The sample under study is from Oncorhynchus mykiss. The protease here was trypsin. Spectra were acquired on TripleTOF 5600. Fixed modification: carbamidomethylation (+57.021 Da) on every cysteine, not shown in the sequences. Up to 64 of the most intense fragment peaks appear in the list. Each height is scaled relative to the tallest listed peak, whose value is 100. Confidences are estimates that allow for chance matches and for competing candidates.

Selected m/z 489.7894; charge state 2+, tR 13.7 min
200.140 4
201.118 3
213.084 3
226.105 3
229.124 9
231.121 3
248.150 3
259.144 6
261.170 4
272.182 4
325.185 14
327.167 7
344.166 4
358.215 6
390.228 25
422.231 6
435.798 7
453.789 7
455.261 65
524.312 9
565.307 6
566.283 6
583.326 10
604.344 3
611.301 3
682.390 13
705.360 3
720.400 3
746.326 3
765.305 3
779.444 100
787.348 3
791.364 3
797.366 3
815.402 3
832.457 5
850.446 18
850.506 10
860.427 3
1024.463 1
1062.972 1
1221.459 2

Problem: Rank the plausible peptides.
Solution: KAPVQPPNK
Confidence: 99%
Could also be: none

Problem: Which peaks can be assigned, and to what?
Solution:
779.444 → y7
455.261 → y4
390.228 → y7++
325.185 → internal PVQ
682.390 → y6
583.326 → y5
524.312 → b5
358.215 → y3
566.283 → y5-NH3
832.457 → b8
200.140 → b2
604.344 → b6-NH3

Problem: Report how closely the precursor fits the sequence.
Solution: The theoretical value, m/z 489.7902, yields a relative error of -1.6 ppm.

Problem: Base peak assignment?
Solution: m/z 779.444 represents y7, namely the last 7 residues (PVQPPNK), charge 1+.

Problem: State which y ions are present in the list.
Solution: y3, y4, y5, y6 and y7.